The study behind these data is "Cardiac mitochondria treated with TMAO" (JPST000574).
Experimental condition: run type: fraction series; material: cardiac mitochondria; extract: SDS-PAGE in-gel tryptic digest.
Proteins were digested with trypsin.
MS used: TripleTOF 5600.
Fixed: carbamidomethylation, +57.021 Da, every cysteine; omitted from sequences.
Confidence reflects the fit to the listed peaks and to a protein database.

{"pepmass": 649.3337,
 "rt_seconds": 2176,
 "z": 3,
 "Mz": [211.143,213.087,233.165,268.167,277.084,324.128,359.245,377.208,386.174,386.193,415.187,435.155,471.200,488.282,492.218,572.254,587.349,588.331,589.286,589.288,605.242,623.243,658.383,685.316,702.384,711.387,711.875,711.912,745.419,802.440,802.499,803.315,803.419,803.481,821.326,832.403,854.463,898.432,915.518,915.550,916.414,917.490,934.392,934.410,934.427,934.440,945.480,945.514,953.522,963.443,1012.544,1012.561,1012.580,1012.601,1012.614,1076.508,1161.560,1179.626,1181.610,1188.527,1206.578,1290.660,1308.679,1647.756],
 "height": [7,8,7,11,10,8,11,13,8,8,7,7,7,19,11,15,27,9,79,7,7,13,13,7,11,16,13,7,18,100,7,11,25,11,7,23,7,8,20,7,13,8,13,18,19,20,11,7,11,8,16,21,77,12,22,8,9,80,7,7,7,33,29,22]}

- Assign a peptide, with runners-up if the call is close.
  TSSAEM[Oxidation]PTIPLGSAVEAIR, high, 99%

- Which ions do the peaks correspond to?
  359.245 is y3 | 488.282 is y4 | 587.349 is y5 | 658.383 is y6 | 745.419 is y7 | 802.440 is y8 | 915.518 is y9 | 1012.580 is y10 | 623.243 is b6 | 821.326 is b8 | 934.427 is b9 | 605.242 is b6-H2O | 803.315 is b8-H2O | 916.414 is b9-H2O | 268.167 is PLG internal | 435.155 is SAEM[Oxidation] internal

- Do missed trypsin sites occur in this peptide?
  Missed cleavages: none.

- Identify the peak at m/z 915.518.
  The peak at m/z 915.518 is y9: the last 9 residues (LGSAVEAIR), charge 1+.

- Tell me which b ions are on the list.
  b6, b8 and b9.